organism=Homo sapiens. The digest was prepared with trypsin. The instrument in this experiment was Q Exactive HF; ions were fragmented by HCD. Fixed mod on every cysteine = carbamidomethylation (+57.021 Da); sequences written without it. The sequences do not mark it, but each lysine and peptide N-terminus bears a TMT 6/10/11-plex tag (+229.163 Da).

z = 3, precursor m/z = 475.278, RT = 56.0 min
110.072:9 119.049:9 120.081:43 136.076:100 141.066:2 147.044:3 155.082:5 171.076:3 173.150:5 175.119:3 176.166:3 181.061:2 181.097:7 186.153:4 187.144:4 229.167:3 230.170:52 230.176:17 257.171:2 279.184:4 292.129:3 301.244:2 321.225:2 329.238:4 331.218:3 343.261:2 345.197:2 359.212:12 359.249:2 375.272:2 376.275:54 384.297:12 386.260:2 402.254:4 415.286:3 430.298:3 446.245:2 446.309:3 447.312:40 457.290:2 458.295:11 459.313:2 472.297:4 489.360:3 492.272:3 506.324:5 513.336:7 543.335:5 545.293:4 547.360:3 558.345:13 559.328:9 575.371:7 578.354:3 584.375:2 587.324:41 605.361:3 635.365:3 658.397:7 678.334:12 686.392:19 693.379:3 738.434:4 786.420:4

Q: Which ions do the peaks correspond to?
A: 376.275 y1, 447.312 y2, 575.371 y3, 738.434 y4, 359.212 b1, 587.324 b3, 686.392 b4, 359.249 y1-17, 558.345 y3-17, 331.218 a1, 446.245 a2, 559.328 a3, 658.397 a4, 292.129 YQ internal, 136.076 imm(Y), 230.170 tag ion

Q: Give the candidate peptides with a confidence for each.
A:
#1 EDLVYQAK (confident, 98%)

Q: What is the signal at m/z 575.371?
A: The signal at m/z 575.371 is annotated y3: the last 3 residues (QAK), charge 1+.

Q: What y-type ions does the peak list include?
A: y1, y2, y3 and y4.

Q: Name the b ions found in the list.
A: b1, b3 and b4.